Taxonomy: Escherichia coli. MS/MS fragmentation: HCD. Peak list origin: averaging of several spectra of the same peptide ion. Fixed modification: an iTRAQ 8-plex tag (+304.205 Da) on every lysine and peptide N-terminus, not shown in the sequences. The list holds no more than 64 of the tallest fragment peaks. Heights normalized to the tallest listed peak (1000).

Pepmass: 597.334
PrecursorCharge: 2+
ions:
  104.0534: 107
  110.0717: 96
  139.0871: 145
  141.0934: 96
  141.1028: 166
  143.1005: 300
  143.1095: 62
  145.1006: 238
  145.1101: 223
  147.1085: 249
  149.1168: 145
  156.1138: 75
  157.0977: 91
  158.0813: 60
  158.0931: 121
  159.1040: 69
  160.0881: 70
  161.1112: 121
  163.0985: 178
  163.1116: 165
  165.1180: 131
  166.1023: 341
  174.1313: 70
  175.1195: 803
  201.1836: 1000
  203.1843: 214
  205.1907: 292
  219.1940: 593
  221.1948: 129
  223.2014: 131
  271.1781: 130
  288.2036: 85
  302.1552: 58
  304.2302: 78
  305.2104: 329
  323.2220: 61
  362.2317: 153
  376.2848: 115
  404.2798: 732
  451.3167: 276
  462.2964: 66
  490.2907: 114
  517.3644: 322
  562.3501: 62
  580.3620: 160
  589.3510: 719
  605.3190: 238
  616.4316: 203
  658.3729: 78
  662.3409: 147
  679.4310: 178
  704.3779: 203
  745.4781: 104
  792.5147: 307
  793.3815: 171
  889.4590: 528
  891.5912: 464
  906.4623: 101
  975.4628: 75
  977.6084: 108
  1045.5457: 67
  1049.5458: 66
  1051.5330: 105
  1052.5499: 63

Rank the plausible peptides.
GQN(deam)GMLLR
Match confidence: near certain

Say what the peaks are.
175.12: y1, 288.20: y2, 589.35: y5, 704.38: y6, 362.23: b1, 490.29: b2, 605.32: b3, 662.34: b4, 793.38: b5, 906.46: b6, 158.09: y1-NH3, 271.18: y2-NH3, 462.30: a2, 302.16: GML internal, 104.05: imm. M, 305.21: tag ion

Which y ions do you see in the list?
y1, y2, y5 and y6.

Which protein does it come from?
Poly(A) polymerase I (pcnB, P0ABF1), residues 140 to 147.